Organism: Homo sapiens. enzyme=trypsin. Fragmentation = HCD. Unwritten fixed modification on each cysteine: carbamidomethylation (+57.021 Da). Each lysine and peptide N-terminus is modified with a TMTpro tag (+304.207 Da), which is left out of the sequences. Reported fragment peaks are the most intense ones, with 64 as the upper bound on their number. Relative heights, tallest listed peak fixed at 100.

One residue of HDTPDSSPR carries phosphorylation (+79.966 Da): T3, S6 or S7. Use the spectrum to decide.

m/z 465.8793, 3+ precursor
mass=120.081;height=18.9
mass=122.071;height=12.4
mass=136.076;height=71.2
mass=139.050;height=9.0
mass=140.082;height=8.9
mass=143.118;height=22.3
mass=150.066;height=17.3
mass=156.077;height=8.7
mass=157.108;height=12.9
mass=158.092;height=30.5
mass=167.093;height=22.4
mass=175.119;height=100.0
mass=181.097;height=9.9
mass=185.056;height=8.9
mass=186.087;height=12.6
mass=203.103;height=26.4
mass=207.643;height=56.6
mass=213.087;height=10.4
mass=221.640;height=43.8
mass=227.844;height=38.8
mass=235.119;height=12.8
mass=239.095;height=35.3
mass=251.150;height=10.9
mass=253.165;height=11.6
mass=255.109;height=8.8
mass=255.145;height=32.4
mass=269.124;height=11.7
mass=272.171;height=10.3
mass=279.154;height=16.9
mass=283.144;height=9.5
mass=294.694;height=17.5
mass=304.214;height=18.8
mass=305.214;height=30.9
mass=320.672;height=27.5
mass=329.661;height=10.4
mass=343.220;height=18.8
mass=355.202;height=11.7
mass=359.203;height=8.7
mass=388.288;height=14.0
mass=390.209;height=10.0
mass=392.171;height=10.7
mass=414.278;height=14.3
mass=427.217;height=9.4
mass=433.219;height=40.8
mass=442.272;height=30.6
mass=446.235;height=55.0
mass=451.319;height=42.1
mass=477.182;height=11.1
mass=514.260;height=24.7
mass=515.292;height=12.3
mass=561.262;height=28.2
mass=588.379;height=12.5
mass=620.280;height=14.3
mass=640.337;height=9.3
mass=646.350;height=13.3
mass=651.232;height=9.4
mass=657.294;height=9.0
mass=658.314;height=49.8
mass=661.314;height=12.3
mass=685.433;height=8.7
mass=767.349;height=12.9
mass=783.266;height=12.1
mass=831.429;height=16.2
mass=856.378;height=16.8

The location is T3: HDT[+79.9663]PDSSPR. y4+ at 446.235, y5+ at 561.262 and y6+ at 658.314 can be explained by T3 but not by S6. T3 fits y4+ at 446.235, y5+ at 561.262 and y6+ at 658.314; the alternative, S7, fails to.

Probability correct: 99%
Fragment matches:
175.119	y1+
446.235	y4+
658.314	y6+
221.640	b1++
433.219	precursor-H3PO4+++
255.145	y2-NH3+
305.214	cleaved tag
442.272	b1+
158.092	y1-NH3+
561.262	y5+
320.672	b3-H3PO4++
279.154	b2++
856.378	y8-H3PO4+
414.278	a1+
157.108	y1-H2O+
329.661	y6++
272.171	y2+
640.337	b3-H3PO4+
359.203	y3+